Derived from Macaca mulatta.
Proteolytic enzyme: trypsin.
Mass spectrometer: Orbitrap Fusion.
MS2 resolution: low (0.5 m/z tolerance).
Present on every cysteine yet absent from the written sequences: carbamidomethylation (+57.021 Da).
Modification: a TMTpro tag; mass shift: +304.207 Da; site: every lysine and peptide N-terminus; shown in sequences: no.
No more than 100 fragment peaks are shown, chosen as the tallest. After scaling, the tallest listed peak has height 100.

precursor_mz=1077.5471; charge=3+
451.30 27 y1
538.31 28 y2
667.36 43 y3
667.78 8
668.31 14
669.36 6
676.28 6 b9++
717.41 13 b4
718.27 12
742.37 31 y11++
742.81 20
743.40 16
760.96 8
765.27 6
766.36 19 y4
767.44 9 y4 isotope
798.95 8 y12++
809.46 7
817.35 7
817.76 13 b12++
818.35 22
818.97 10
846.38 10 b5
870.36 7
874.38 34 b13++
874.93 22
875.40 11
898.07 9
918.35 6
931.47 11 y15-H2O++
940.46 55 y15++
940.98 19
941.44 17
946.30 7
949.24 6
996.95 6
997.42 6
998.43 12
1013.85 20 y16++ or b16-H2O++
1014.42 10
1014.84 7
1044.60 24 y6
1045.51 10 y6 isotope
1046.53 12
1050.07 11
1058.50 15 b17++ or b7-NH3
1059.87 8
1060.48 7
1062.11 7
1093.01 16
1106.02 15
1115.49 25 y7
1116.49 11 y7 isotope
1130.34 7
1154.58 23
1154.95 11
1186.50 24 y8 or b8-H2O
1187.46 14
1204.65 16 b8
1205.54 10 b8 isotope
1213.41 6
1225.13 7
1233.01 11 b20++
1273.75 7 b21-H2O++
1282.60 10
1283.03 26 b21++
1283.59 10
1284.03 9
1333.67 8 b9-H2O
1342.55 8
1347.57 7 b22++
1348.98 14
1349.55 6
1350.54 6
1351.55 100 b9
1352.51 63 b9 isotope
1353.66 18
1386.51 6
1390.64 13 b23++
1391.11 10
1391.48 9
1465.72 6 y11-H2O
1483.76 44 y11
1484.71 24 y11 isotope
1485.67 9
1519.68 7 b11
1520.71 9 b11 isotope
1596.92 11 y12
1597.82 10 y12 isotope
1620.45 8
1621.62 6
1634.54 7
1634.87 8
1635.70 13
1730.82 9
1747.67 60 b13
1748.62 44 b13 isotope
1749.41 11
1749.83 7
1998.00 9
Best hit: LAEVENDEM(+15.99)PADLPSLAADYVESK (0.99)
Formula: C128[13C]14H226N28[15N]4O50S
Calculated monoisotopic mass: 3229.6197 Da
Share of listed intensity explained: 59%
Backbone bonds with an ion: 13 of 23
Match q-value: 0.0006
Peptide ends: one end was not made by the enzyme